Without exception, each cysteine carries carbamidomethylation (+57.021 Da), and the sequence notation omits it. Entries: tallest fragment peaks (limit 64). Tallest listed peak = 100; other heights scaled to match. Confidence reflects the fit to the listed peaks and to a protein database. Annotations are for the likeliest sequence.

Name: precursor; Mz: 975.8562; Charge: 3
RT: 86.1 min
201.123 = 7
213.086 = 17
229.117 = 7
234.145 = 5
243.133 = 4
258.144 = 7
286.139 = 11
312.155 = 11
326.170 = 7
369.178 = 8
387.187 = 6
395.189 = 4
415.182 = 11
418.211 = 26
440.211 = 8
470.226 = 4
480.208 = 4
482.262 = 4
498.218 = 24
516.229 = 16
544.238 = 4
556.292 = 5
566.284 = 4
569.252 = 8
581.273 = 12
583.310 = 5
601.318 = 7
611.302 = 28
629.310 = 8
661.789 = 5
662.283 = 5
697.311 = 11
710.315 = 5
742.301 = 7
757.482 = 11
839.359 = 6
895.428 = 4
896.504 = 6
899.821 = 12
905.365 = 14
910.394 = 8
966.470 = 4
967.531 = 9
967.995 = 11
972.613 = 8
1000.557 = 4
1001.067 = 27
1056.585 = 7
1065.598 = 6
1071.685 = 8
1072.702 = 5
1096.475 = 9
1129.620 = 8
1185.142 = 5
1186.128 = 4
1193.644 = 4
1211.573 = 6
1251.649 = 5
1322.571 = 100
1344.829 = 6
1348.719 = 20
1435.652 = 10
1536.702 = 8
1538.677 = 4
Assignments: 201.123: a2; 229.117: b2; 234.145: y2; 326.170: b3; 757.482: y7; 899.821: y25+++; 972.613: y9; 1001.067: y19++; 1056.585: y20-NH3++; 1071.685: y10; 1129.620: y21++; 1185.142: y22-NH3++; 1193.644: y22++; 1344.829: y13
Candidate peptides: {"VEPDVQEQPLSMDISSVVSKPITVLSK": "highly likely, 90%"}
Modifications: none; Formula: C128H217N31O44S; Precursor mass error: +1.8 ppm; Intensity explained: 19%; Bonds covered: 10 of 26; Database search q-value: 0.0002; Protein match: Uncharacterized protein (Esi_0000_0084, D8LAY0); Position in protein: 253-279

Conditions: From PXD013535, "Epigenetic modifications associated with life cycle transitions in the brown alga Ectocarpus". The sample was taken from Ectocarpus siliculosus. Conditions of this sample: strain: Ec32; material: histones from isolated nuclei; extract: acid-extracted histones, SDS-PAGE gel band, protease digest. Protein digestion was performed with trypsin. Setup: Q Exactive HF-X, HCD.